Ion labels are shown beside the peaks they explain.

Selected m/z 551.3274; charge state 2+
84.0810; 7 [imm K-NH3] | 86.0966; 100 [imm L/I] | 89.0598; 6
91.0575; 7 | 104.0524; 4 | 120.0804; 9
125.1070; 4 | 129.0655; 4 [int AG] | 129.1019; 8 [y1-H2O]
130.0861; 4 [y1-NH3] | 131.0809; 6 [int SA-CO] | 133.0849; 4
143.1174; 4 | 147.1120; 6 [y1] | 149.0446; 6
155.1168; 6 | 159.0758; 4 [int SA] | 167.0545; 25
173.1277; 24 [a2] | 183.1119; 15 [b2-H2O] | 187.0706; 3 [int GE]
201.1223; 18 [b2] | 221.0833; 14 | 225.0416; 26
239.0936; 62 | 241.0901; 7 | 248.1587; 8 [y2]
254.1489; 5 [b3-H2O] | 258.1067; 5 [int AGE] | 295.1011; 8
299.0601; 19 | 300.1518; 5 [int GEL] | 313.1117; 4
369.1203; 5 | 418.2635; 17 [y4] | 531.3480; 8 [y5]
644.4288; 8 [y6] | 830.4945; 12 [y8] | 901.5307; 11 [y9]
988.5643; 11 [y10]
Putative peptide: LSAGELLGLTK
Confidence: 0.99
Modified residues: none; Chemical formula: C49H88N12O16; Matched intensity: 57%; From protein: Putative Type IV pili biogenesis protein PilQ (NITMOv2_1246, A0A0K2G9X9); Species: Nitrospira moscoviensis

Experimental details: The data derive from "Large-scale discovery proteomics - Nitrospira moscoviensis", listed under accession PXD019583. Biological source: Nitrospira moscoviensis. Peptides were produced with trypsin as the protease. The mass spectrometer used for acquisition was Q Exactive.